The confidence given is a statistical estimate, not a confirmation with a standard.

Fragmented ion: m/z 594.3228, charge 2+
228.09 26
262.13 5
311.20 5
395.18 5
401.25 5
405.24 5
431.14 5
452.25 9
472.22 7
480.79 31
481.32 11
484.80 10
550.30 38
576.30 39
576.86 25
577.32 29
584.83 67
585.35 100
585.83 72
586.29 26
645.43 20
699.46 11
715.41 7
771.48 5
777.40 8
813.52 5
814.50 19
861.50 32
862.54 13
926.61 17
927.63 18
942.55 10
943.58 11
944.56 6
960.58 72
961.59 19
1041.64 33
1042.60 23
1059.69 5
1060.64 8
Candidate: VQVSERNLDK
Est. probability: 99%
Modified residues: none; Chemical formula: C49H86N16O18; Error: +0.4 ppm; Matched intensity: 51%; Protein: Lon protease (lon, A0A1E7YVH2); Protein positions: 578-587; Taxon: Acidithiobacillus caldus; Measured neutral mass: 1186.631 Da; Residues the ladder does not order: V1-Q2, S4-E5
Annotation:
mz,ion
262.13,y2
645.43,y5
861.50,y7
431.14,y7^2
960.58,y8
480.79,y8^2
228.09,b2
699.46,b6
813.52,b7
926.61,b8
1041.64,b9
942.55,y8-H2O
943.58,y8-NH3
585.35,p-H2O^2
862.54,y7 M+1
944.56,y8-NH3 M+1
961.59,y8 M+1
1042.60,b9 M+1

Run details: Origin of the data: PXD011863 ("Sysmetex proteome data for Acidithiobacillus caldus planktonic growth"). Species sampled: Acidithiobacillus caldus. Part of a biomining project studying planktonic and mineral-attached (biofilm) cells of acidophilic bacteria during chalcopyrite bioleaching, alone or in combinations and inoculation orders. This dataset holds proteomes of planktonic Acidithiobacillus caldus cells. Enzyme: trypsin. Note that the instrument was LTQ Orbitrap Elite. MS2 resolution: low (0.5 m/z tolerance).